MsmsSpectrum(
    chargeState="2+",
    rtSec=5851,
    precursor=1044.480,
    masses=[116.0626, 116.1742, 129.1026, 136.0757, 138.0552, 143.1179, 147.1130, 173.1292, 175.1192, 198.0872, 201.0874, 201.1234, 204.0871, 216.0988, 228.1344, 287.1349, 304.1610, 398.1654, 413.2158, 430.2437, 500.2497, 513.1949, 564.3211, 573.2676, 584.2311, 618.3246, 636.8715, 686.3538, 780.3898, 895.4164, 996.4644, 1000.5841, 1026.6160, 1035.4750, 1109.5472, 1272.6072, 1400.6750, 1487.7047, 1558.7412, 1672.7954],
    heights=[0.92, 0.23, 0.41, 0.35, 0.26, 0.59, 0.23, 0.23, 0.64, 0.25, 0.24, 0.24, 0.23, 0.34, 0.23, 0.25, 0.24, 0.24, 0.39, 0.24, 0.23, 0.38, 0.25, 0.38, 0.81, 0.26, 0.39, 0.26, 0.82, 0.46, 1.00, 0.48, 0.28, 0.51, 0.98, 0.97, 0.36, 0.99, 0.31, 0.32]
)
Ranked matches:
#1 QSAENASQYLTDSEFLER [very high]
Molecular formula: C88H134N24O35
Share of listed intensity explained: 62%
Bond coverage: 14 of 17
Protein match: E1 ubiquitin-activating enzyme (GEV33_010081, A0A8J6H6A9)
Protein's organism: Tenebrio molitor
Residues the ladder does not order: Q1-S2, S13-E14, F15-L16
Peaks accounted for:
imm(Y)	136.0757
y1	175.1192
b2-H2O	198.0872
int. AE	201.0874
b2	216.0988
b3	287.1349
y2	304.1610
b4-H2O	398.1654
b5-NH3	513.1949
y4	564.3211
b6-NH3	584.2311
y6	780.3898
y7	895.4164
y8	996.4644
precursor-H2O++	1035.4750
y9	1109.5472
y10	1272.6072
y11	1400.6750
y12	1487.7047
y13	1558.7412
y14	1672.7954

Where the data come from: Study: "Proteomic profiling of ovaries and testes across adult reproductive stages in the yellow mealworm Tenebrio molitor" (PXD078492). Taxon: Tenebrio molitor. Sample details: material: ovary; time: 1 days post-eclosion. Proteins were digested with trypsin. Tandem mass spectra were obtained on Q Exactive HF by means of HCD fragmentation.